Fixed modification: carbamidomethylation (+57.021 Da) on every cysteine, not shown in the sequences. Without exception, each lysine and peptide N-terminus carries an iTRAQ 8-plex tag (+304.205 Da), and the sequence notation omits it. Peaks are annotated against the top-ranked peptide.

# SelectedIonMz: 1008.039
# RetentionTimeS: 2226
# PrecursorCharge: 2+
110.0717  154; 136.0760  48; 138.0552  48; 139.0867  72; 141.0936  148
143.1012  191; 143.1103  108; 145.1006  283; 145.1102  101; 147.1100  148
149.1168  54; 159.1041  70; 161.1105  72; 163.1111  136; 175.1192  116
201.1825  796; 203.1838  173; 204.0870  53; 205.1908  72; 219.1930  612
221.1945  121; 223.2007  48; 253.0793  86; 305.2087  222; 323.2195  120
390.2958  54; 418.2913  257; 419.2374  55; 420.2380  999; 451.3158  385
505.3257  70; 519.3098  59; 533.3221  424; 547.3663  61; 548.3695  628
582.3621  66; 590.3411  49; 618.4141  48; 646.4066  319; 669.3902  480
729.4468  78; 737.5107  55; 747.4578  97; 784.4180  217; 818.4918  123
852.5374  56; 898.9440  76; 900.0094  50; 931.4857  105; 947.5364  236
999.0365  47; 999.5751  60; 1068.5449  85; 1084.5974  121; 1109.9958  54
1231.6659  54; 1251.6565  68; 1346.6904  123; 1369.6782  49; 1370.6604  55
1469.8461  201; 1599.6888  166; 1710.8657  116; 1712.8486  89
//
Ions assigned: 110.0717 (imm. H); 420.2380 (b1); 451.3158 (y1); 505.3257 (a2); 533.3221 (b2); 582.3621 (y2); 618.4141 (a3); 646.4066 (b3); 669.3902 (y3); 729.4468 (b4-H2O); 747.4578 (b4); 784.4180 (y4); 818.4918 (b5); 931.4857 (y5); 947.5364 (b6); 999.0365 (prec-H2O++); 1068.5449 (y6); 1084.5974 (b7); 1231.6659 (b8); 1346.6904 (b9); 1369.6782 (y9)
Assignment: DIITAEHFN(+0.98)SMK
Confidence: very strong
Modified residues: deamidation on N9
Theoretical neutral mass: 2014.0655 Da
Intensity explained: 41%
Backbone bonds with an ion: 11 of 11
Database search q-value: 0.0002
Precursor neutral mass: 2014.063 Da
Stretches of unproven order: none

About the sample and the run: Source organism: Penaeus vannamei. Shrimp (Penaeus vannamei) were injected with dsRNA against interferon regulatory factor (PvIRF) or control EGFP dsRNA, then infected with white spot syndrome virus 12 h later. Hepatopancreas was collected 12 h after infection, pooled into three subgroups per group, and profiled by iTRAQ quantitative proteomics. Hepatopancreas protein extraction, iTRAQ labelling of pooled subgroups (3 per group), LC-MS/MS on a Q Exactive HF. Sample details: material: hepatopancreas; treatment: white spot syndrome virus infection; time: 12 h post infection. The peptides result from digestion with trypsin. Measurements were performed with Q Exactive HF as the instrument.